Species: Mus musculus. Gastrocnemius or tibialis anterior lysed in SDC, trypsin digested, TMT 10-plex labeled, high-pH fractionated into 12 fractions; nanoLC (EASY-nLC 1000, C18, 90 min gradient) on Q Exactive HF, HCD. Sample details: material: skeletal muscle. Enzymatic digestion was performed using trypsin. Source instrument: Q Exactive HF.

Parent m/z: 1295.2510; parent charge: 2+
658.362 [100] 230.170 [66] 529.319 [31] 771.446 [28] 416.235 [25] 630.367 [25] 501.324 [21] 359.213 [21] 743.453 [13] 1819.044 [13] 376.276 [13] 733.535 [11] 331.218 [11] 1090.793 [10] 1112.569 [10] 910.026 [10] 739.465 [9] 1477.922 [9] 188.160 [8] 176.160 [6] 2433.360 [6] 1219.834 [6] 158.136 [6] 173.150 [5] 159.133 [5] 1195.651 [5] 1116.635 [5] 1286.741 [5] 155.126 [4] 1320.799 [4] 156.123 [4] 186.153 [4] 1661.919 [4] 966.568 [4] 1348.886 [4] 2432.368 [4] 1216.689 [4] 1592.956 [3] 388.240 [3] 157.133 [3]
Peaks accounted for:
658.362: b4
230.170: intact tag
529.319: b3
771.446: b5
416.235: b2
630.367: a4
501.324: a3
359.213: b1
743.453: a5
1819.044: y9
376.276: y1
733.535: y2
331.218: a1
1090.793: y3
1112.569: b8
910.026: y9(2+)
1477.922: y6
1219.834: y4
1286.741: precursor-17(2+)
966.568: y10(2+)
1348.886: y5
1592.956: y7
388.240: a2
Rank 1: [TMT6plex]-EGLELPEDEEEK[TMT6plex]K[TMT6plex]K[TMT6plex] (confidence 0.99)
Mods: a TMT 6/10/11-plex tag on the N-terminus, a TMT 6/10/11-plex tag on K12, a TMT 6/10/11-plex tag on K13 and a TMT 6/10/11-plex tag on K14 | Mass error: +5.9 ppm | Explained intensity: 84% | Backbone bonds with an ion: 12 of 13 | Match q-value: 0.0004 | Residues whose order the peaks leave open: P6-E7